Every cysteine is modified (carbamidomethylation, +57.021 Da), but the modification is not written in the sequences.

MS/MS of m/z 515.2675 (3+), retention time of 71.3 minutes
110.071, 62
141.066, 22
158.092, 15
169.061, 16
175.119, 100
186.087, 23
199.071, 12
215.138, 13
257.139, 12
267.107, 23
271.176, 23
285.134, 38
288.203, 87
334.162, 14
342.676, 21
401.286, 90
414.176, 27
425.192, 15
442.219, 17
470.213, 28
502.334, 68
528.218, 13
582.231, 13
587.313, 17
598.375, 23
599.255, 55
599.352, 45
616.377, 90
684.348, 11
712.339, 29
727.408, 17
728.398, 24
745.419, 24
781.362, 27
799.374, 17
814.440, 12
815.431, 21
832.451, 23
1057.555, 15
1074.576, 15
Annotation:
- y(1) +R, 175.119
- y(2) +I, 288.203
- y(3) +L, 401.286
- y(4) +T, 502.334
- y(5) +N, 616.377
- y(6) +E, 745.419
- y(7) +S, 832.451
- y(9) +EL, 1074.576
- b(2) +AN, 186.087
- b(4) +FH, 470.213
- b(5) +E, 599.255
- b(6) +L, 712.339
- b(7) +S, 799.374
- y(2)-NH3, 271.176
- y(5)-NH3, 599.352
- y(6)-H2O, 727.408
- y(6)-NH3, 728.398
- y(7)-H2O, 814.440
- y(7)-NH3, 815.431
- y(9)-NH3, 1057.555
- b(2)-NH3, 169.061
- b(5)-NH3, 582.231
- b(7)-H2O, 781.362
- a(2), 158.092
- a(4), 442.219
- a(6), 684.348
- internal-TL, 215.138
- internal-FH-CO, 257.139
- internal-HE, 267.107
- internal-FH, 285.134
- internal-FHE, 414.176
- internal-NFHE, 528.218
- immonium H, 110.071
Candidates, best first:
* ANFHELSENTLIR 99%
Molecular formula: C67H106N20O22
Precursor mass error: +1.0 ppm
Matched intensity: 90%
Cleavages seen: 10 of 12
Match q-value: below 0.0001
Measured neutral mass: 1542.781 Da
Order not fixed by the main ion series: A1-N2, F3-H4

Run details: Sample species: Mytilus edulis. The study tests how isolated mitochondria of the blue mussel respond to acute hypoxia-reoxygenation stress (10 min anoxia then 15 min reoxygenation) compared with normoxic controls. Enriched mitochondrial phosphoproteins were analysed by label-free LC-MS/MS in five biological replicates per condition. Protein cleavage by trypsin. Instrument used: Q Exactive.